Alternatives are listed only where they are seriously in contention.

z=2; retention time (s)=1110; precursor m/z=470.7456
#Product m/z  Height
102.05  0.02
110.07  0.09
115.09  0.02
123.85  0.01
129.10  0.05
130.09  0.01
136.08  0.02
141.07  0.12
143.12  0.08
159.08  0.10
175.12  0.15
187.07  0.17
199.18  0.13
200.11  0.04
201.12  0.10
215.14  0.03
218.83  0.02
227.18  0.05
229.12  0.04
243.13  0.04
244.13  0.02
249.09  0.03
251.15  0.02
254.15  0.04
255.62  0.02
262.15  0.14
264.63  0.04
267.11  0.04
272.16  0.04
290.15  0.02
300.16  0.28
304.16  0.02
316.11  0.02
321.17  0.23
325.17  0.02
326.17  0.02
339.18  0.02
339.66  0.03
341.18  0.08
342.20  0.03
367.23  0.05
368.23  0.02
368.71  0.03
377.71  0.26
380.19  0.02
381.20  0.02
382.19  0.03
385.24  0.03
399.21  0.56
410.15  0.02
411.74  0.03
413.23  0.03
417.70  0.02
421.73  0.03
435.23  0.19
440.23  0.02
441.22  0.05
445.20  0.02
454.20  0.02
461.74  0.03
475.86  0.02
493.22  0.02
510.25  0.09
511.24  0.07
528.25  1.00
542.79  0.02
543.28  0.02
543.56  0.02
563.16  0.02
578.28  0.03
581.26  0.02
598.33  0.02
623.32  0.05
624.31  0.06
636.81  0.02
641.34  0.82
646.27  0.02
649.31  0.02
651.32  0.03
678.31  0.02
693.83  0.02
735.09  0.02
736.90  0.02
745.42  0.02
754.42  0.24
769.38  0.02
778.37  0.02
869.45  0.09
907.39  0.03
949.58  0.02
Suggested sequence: ADLLEHSR (99%)
Modifications: none | Chemical formula: C39H65N13O14 | Calculated mass: 939.4774 Da | Share of listed intensity explained: 78% | Cleavages seen: 7 of 7 | Order not shown by the fragments: none
Fragment matches:
  175.12 y(1)
  262.15 y(2)
  399.21 y(3)
  528.25 y(4)
  264.63 y(4)++
  641.34 y(5)
  321.17 y(5)++
  754.42 y(6)
  377.71 y(6)++
  869.45 y(7)
  435.23 y(7)++
  187.07 b(2)
  300.16 b(3)
  413.23 b(4)
  381.20 y(3)-H2O
  382.19 y(3)-NH3
  510.25 y(4)-H2O
  255.62 y(4)-H2O++
  623.32 y(5)-H2O
  624.31 y(5)-NH3
  368.71 y(6)-H2O++
  159.08 a(2)
  272.16 a(3)
  385.24 a(4)
  461.74 p-H2O++
  199.18 LL-CO internal
  201.12 DL-CO internal
  215.14 LE-CO internal
  227.18 LL internal
  229.12 DL internal
  243.13 LE internal
  267.11 EH internal
  342.20 DLL internal
  380.19 LEH internal
  102.05 Imm-E
  110.07 Imm-H

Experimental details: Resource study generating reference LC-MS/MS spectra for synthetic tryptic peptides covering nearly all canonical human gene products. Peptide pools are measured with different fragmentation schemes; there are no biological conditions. Recorded for this sample: run type: standard. Fragment ions were generated by HCD. Origin: chemical peptide synthesis.